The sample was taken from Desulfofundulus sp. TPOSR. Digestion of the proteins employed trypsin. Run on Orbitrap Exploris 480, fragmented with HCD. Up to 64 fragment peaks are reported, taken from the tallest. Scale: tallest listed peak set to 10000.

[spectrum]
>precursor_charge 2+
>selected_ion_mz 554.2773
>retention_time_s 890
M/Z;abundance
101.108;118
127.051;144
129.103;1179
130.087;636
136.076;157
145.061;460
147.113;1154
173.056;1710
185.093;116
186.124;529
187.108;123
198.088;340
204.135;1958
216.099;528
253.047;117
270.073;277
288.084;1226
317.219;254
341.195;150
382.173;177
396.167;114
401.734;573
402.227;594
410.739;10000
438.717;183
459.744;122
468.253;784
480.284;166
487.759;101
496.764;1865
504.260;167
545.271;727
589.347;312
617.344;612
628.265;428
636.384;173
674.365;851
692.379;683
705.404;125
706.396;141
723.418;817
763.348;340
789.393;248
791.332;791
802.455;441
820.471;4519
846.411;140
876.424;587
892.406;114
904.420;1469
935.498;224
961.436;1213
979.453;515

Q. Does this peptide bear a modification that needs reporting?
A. No modification to report.

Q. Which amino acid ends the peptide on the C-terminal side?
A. Lysine, K.

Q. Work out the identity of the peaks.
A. 147.113 = y1 +K, 204.135 = y2 +G, 317.219 = y3 +L, 480.284 = y4 +Y, 636.384 = y5 +R, 723.418 = y6 +S, 820.471 = y7 +P, 410.739 = y7^2+, 935.498 = y8 +D, 468.253 = y8^2+, 496.764 = y9^2+ +G, 173.056 = b2 +DG, 288.084 = b3 +D, 628.265 = b6 +PSR, 791.332 = b7 +Y, 396.167 = b7^2+, 904.420 = b8 +L, 961.436 = b9 +G, 129.103 = y1-H2O, 130.087 = y1-NH3, 186.124 = y2-H2O, 187.108 = y2-NH3, 705.404 = y6-H2O, 706.396 = y6-NH3, 802.455 = y7-H2O, 401.734 = y7-H2O^2+, 402.227 = y7-NH3^2+, 459.744 = y8-NH3^2+, 487.759 = y9-H2O^2+, 270.073 = b3-H2O, 145.061 = a2, 876.424 = a8, 545.271 = parent-H2O^2+, 185.093 = int(PS), 341.195 = int(PSR), 504.260 = int(PSRY), 617.344 = int(PSRYL), 674.365 = int(PSRYLG), 101.108 = immonium K, 136.076 = immonium Y

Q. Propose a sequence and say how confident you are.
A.
* DGDPSRYLGK | very high, 99%

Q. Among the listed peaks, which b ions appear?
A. b2, b3, b6, b7, b8 and b9.

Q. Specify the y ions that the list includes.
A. y1, y2, y3, y4, y5, y6, y7, y8 and y9.